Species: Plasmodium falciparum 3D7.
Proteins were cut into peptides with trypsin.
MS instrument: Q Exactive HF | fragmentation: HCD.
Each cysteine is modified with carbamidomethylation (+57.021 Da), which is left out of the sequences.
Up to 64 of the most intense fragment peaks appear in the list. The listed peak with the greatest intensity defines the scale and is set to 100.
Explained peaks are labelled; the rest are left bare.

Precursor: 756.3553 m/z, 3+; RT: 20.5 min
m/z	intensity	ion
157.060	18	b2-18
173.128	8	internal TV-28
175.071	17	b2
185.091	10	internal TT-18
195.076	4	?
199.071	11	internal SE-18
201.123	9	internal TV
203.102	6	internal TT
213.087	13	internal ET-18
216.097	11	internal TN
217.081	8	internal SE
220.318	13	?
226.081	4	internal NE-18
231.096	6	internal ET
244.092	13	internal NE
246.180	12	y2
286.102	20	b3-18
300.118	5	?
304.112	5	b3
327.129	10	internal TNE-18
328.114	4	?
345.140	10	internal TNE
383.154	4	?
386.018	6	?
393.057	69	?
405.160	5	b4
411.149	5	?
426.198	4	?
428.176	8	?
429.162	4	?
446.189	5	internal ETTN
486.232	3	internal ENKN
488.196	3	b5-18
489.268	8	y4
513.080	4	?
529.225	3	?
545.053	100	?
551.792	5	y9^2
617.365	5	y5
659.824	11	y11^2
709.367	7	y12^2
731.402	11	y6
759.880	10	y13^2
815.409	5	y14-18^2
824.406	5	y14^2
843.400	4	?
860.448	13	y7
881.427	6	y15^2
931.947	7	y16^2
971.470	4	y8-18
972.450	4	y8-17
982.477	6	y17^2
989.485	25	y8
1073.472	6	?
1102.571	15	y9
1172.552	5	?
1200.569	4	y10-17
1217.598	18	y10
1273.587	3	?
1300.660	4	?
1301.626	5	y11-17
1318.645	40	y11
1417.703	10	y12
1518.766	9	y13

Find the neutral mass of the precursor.
2266.044 Da [(m/z − 1.00728) × 3].

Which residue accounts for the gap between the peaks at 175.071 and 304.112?
Gap: 129.041 | Match: glutamate (E) | Residue mass: 129.043

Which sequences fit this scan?
SSETTNETVTDIEENKNEVK (prob. 99%)